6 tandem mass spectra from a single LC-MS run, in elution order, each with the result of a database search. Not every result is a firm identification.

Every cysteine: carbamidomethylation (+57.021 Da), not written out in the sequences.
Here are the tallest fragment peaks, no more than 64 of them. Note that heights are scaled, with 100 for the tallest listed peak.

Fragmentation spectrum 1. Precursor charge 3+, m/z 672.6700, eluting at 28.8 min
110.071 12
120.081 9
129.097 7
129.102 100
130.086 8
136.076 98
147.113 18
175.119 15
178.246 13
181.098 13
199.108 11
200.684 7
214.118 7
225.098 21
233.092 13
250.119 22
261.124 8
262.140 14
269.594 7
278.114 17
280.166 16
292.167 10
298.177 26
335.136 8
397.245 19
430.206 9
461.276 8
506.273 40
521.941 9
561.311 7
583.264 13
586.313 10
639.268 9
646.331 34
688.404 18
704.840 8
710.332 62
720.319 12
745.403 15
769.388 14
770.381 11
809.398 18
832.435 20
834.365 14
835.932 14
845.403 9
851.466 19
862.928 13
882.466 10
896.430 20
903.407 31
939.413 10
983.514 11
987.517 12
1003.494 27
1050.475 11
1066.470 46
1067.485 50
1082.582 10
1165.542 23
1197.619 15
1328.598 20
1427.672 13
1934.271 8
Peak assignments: [(903.407, "y9"), (1066.470, "y10 +Y"), (1165.542, "y11 +V"), (1328.598, "y12 +Y"), (1427.672, "y13 +V"), (862.928, "y16++ +PTV"), (292.167, "b2 +KY"), (688.404, "b6"), (851.466, "b7 +Y"), (278.114, "internal YGG"), (280.166, "internal PTV-H2O"), (298.177, "internal PTV"), (397.245, "internal PTVV"), (461.276, "internal VVYV"), (110.071, "imm H"), (136.076, "imm Y")]
Candidate: KYPTVVYVYGGPHAHNVD (confidence 90%)
Theoretical neutral mass: 2014.9901 Da
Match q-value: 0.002

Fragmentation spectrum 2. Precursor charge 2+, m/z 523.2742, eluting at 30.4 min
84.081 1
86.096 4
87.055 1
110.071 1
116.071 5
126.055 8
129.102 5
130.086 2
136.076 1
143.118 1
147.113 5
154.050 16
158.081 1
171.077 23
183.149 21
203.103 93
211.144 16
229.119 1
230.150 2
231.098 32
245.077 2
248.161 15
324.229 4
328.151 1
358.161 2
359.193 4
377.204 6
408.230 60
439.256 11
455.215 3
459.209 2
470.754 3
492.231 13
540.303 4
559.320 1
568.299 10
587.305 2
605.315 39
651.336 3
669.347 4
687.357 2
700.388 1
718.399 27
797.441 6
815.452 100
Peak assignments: [(147.113, "y1 +K"), (248.161, "y2 +T"), (377.204, "y3 +E"), (492.231, "y4 +D"), (605.315, "y5 +L"), (718.399, "y6 +L"), (815.452, "y7 +P"), (408.230, "y7++"), (231.098, "b2 +SE(+14.02)"), (328.151, "b3 +P"), (669.347, "b6 +LLD"), (129.102, "y1-H2O"), (130.086, "y1-NH3"), (230.150, "y2-H2O"), (359.193, "y3-H2O"), (587.305, "y5-H2O"), (700.388, "y6-H2O"), (797.441, "y7-H2O"), (470.754, "y8-H2O++"), (651.336, "b6-H2O"), (203.103, "a2"), (183.149, "internal PL-CO"), (211.144, "internal PL"), (229.119, "internal LD"), (245.077, "internal DE"), (324.229, "internal PLL"), (358.161, "internal LDE"), (439.256, "internal PLLD"), (459.209, "internal LDET"), (568.299, "internal PLLDE"), (84.081, "imm K-NH3"), (86.096, "imm L/I")]
Candidate: SE(+14.02)PLLDETK (confidence 90%)
Theoretical neutral mass: 1044.5339 Da
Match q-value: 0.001

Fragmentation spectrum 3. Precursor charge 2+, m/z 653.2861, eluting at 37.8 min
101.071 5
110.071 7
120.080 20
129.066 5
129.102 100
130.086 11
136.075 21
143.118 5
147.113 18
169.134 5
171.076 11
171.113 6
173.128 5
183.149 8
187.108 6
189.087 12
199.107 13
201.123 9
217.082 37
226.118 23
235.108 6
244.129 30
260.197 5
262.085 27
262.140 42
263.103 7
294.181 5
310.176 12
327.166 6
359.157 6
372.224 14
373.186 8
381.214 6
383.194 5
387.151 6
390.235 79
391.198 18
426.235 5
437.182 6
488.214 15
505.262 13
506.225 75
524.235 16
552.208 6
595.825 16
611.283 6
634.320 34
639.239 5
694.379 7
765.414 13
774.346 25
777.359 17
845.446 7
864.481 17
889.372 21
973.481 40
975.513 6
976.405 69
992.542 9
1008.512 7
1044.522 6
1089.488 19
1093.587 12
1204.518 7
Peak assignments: [(147.113, "y1 +K"), (310.176, "y2 +Y"), (611.283, "y5 +N(-17.03)GF"), (774.346, "y6 +Y"), (889.372, "y7 +D"), (976.405, "y8 +S"), (1089.488, "y9 +I"), (1204.518, "y10 +D"), (217.082, "b2 +TD"), (129.102, "y1-H2O"), (130.086, "y1-NH3"), (189.087, "a2"), (120.080, "imm F"), (136.075, "imm Y")]
Candidate: TDISDYN(-17.03)GFYK (confidence 70%)

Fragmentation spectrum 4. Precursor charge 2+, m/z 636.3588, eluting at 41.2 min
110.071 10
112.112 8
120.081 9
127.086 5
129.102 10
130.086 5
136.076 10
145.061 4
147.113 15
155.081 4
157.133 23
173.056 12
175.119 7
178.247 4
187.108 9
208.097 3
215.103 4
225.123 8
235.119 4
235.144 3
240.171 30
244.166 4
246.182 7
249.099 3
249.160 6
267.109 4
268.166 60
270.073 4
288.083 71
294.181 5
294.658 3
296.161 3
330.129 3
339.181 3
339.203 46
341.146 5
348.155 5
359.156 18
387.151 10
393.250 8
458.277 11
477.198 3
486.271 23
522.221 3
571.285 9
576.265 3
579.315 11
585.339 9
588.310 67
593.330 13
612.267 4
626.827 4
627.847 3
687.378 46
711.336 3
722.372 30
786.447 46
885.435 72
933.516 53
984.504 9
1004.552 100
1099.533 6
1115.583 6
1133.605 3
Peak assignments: [(175.119, "y1 +R"), (588.310, "y5"), (294.658, "y5++"), (687.378, "y6 +V"), (786.447, "y7 +V"), (933.516, "y8 +F"), (1004.552, "y9 +A"), (268.166, "b2 +(+26.02)-LQ"), (339.203, "b3 +A"), (486.271, "b4 +F"), (585.339, "b5 +V"), (571.285, "y5-NH3"), (1115.583, "y10-NH3"), (112.112, "a1"), (240.171, "a2"), (458.277, "a4"), (627.847, "precursor-NH3++"), (120.081, "imm F")]
Candidate: (+26.02)-LQAFVVPSQTR (confidence 90%)
Theoretical neutral mass: 1270.7034 Da
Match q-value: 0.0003

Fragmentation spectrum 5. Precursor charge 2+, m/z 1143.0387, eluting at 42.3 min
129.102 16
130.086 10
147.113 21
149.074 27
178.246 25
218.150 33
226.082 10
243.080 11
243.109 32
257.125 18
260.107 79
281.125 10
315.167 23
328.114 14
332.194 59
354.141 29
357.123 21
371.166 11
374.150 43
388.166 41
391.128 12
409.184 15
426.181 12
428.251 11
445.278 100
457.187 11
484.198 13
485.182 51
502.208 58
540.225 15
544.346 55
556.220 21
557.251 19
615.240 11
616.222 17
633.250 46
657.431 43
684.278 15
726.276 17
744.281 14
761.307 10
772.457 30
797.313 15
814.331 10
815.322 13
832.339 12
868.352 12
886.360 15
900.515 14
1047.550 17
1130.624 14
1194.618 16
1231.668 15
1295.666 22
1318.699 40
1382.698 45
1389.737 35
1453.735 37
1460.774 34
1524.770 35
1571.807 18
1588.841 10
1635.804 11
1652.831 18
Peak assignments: [(147.113, "y1 +K"), (218.150, "y2 +A"), (332.194, "y3 +N"), (445.278, "y4 +L"), (544.346, "y5 +V"), (657.431, "y6 +L"), (772.457, "y7 +D"), (900.515, "y8 +Q"), (1047.550, "y9 +M(+15.99)"), (1194.618, "y10 +F"), (1295.666, "y11 +T"), (1382.698, "y12 +S"), (1453.735, "y13 +A"), (1524.770, "y14 +A"), (1652.831, "y15 +Q"), (260.107, "b2 +MQ"), (388.166, "b3 +Q"), (502.208, "b4 +N"), (633.250, "b5 +M"), (761.307, "b6 +Q"), (832.339, "b7 +A"), (129.102, "y1-H2O"), (130.086, "y1-NH3"), (315.167, "y3-NH3"), (428.251, "y4-NH3"), (1130.624, "y10-CH4SO"), (1231.668, "y11-CH4SO"), (1318.699, "y12-CH4SO"), (1389.737, "y13-CH4SO"), (1460.774, "y14-CH4SO"), (1588.841, "y15-CH4SO"), (1635.804, "y15-NH3"), (243.080, "b2-NH3"), (484.198, "b4-H2O"), (485.182, "b4-NH3"), (615.240, "b5-H2O"), (616.222, "b5-NH3"), (744.281, "b6-NH3"), (814.331, "b7-H2O"), (815.322, "b7-NH3"), (886.360, "b8-NH3"), (243.109, "internal QN"), (257.125, "internal QQ"), (371.166, "internal QQN"), (374.150, "internal QNM"), (391.128, "internal M(+15.99)QD")]
Candidate: MQQNMQAASTFM(+15.99)QDLVLNAK (confidence 98%)
Theoretical neutral mass: 2284.0650 Da
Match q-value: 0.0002

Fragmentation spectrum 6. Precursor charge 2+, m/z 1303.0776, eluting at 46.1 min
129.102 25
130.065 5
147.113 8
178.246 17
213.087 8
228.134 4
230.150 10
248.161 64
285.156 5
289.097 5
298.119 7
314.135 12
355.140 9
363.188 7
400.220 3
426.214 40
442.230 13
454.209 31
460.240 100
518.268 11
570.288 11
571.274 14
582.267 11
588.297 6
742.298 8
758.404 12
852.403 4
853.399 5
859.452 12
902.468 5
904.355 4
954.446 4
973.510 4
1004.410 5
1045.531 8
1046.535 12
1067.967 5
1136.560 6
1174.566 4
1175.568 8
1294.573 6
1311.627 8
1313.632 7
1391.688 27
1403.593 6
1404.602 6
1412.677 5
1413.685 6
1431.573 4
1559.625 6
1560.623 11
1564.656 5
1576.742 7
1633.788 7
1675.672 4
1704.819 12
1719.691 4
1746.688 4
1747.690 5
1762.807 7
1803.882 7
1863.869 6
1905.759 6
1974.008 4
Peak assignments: [(147.113, "y1 +K"), (248.161, "y2 +T"), (363.188, "y3 +D"), (460.240, "y4 +P"), (588.297, "y5 +Q"), (758.404, "y7 +GL"), (859.452, "y8 +T"), (1045.531, "y9 +W"), (1174.566, "y10 +E"), (1311.627, "y11 +H"), (1412.677, "y12 +T"), (1067.967, "y18++"), (129.102, "y1-H2O"), (230.150, "y2-H2O"), (442.230, "y4-H2O"), (570.288, "y5-H2O"), (571.274, "y5-NH3"), (298.119, "b2-NH3"), (355.140, "b3-NH3"), (454.209, "b4-NH3"), (582.267, "b5-NH3"), (742.298, "b6-NH3"), (213.087, "internal PD"), (228.134, "internal VQ"), (285.156, "internal GVQ"), (289.097, "internal QC"), (314.135, "internal PDT"), (400.220, "internal TGLQ"), (1413.685, "y12 isotope")]
Candidate: QWGVQCAGE(+14.02)YTHEWTGLQPDTK (confidence 85%)
Theoretical neutral mass: 2604.1703 Da
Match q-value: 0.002
From protein: Fibronectin type-III domain-containing protein (PI172_0121, A0AAD1F643)

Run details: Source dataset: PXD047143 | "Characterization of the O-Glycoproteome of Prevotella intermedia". The sample comes from Prevotella intermedia ATCC 25611 = DSM 20706. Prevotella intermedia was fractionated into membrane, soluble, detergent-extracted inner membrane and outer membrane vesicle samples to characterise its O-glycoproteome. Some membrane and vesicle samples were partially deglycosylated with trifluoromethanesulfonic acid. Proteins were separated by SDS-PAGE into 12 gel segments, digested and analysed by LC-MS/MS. Experimental condition: strain: ATCC 25611. The sample was digested using trypsin. Tandem mass spectra were obtained on Orbitrap Fusion Lumos.